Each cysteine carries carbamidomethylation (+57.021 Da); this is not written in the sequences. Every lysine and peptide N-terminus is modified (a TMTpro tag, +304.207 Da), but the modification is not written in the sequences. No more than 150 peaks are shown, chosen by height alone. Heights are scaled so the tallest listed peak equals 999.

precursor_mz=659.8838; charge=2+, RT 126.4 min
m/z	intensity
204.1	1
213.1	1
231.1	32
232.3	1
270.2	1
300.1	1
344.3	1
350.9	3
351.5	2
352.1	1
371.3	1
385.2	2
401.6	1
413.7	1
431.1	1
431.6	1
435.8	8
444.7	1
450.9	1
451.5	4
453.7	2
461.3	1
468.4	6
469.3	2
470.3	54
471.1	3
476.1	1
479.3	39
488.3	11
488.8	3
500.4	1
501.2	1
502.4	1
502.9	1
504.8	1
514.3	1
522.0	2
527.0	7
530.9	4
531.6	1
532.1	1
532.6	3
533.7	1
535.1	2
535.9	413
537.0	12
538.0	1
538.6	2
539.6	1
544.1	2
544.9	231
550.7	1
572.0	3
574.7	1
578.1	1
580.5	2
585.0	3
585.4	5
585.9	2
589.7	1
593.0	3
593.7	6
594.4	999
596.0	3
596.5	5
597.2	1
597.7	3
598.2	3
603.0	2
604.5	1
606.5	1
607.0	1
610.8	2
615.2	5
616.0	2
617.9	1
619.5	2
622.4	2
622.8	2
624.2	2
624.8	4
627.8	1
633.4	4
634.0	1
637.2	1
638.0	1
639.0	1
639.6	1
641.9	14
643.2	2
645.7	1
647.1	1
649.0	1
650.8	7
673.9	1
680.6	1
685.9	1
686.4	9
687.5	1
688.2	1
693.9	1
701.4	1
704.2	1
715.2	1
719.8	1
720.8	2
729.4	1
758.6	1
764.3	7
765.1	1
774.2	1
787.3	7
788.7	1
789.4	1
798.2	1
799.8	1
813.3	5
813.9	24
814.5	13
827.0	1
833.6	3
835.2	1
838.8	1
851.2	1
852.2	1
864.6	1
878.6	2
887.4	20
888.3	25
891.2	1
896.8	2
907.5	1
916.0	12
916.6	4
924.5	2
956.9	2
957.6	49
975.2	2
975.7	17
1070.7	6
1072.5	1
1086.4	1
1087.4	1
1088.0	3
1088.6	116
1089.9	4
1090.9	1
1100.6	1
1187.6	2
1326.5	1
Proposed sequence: YFATTSIVL 90%
Modified residues: only the fixed ones
Elemental formula: C57[13C]7H100N10[15N]2O17
Monoisotopic mass: 1317.7505 Da
Error: +1.9 ppm
Explained intensity: 19%
Measured neutral mass: 1317.753 Da
Order not fixed by the main ion series: Y1-T5, S6-I7, V8-L9
Fragment assignments:
* 231.1 = y2
* 544.9 = b7^2
* 888.3 = b5
* 957.6 = b6-18
* 1088.6 = b7

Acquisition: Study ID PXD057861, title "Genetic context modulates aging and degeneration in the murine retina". The biological source of the sample is Mus musculus. Conditions of this sample: material: retina; mixed conditions: nine mouse strains at 4, 12 and 18 months, both sexes, plus pooled carrier channel. The digesting enzyme was trypsin. MS instrument: Orbitrap Eclipse | fragmentation: CID. Fragment masses are of low resolution, good to about 0.5 m/z.